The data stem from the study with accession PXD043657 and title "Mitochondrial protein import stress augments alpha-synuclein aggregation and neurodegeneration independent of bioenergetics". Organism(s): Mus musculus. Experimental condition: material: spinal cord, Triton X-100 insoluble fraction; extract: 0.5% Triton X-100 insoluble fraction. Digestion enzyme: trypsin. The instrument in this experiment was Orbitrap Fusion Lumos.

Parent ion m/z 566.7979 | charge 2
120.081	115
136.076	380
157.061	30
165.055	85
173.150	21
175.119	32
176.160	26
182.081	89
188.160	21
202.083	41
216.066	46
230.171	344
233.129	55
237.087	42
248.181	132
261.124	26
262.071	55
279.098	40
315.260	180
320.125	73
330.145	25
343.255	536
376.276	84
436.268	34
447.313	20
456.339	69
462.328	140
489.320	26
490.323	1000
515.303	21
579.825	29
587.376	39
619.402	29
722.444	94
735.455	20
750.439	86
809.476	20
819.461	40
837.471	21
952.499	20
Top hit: (+229.16)-LFPYSNY
P(correct): 0.99
Runners-up: none close
Error: +0.8 ppm
Matched intensity: 78%
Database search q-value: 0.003
Source protein: Neurofascin (Nfasc, A0A087WPX3)
Position in protein: 898-904
Organism: Mus musculus
Neutral mass: 1131.581 Da
Specificity: one end was not made by the enzyme
Order not fixed by the main ion series: none
Peak annotations:
182.08  y1
343.26  b1
490.32  b2
587.38  b3
750.44  b4
837.47  b5
279.10  y2-NH3
819.46  b5-H2O
315.26  a1
462.33  a2
722.44  a4
809.48  a5
202.08  int. SN
233.13  int. PY-CO
261.12  int. PY
120.08  imm F
136.08  imm Y
230.17  cleaved tag